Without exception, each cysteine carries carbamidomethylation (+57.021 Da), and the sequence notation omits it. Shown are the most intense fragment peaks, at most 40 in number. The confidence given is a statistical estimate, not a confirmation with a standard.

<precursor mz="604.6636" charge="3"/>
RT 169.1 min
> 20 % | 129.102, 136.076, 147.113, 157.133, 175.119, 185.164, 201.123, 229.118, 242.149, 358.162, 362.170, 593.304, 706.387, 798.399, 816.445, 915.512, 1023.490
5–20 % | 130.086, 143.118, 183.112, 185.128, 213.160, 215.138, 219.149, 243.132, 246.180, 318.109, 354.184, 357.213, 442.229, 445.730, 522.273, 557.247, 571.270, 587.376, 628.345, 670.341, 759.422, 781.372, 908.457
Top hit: LQINAEEVVGGDLVEVK
P(correct): 0.99
Theoretical neutral mass: 1810.9676 Da
Explained intensity: 39%
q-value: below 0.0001
Protein match: Sodium/potassium-transporting ATPase subunit alpha (atp1a3a, Q6P271)
Position in protein: 178-194
Observed mass: 1810.969 Da
Identified fragments:
- 129.102: y1-H2O
- 130.086: y1-NH3
- 147.113: y1
- 242.149: b2
- 246.180: y2
- 357.213: y3-H2O
- 358.162: internal EEV
- 587.376: y5
- 759.422: y7
- 781.372: b7-NH3
- 798.399: b7
- 816.445: y8
- 915.512: y9

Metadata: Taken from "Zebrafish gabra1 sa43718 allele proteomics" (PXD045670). Species: Danio rerio. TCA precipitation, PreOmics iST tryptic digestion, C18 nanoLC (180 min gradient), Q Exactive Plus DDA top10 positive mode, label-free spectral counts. The enzyme used for digestion was trypsin.